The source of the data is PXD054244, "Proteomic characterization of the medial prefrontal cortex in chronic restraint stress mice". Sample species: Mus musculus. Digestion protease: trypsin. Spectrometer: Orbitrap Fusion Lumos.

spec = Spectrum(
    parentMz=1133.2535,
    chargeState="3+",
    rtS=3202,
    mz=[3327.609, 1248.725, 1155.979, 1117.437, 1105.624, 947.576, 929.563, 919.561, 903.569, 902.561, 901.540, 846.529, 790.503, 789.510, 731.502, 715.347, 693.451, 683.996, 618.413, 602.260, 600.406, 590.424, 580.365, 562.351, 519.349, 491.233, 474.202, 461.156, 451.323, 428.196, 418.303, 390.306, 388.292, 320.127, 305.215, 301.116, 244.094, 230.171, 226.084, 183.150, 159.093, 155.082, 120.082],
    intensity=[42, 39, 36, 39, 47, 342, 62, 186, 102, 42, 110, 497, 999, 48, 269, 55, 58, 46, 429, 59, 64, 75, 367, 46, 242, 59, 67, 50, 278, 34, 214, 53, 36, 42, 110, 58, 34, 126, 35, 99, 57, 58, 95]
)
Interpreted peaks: {"y4": 790.503, "b5": 846.529, "b3": 618.413, "y2": 580.365, "b6": 947.576, "y1": 451.323, "b4": 731.502, "b2": 519.349, "b1": 418.303, "cleaved tag": 305.215, "y5-H2O": 901.540, "immonium F": 120.082, "a3": 590.424, "internal PGFGD": 474.202, "b3-H2O": 600.406, "b6-H2O": 929.563, "internal PGFGDQ": 602.260, "y3": 693.451, "internal PG": 155.082, "internal GDQ": 301.116, "immonium W": 159.093, "a1": 390.306, "y6": 1105.624, "y2-H2O": 562.351, "internal FGD": 320.127, "b9": 1248.725, "internal DQ": 244.094}
Leading candidate: [+304.2071]-LTVIDTPGFGDQINNENC[+57.0215]WEPIEK[+304.2071] (99%)
Modifications: a TMTpro tag on the N-terminus, carbamidomethylation on C18 and a TMTpro tag on K24
Error: +6.8 ppm
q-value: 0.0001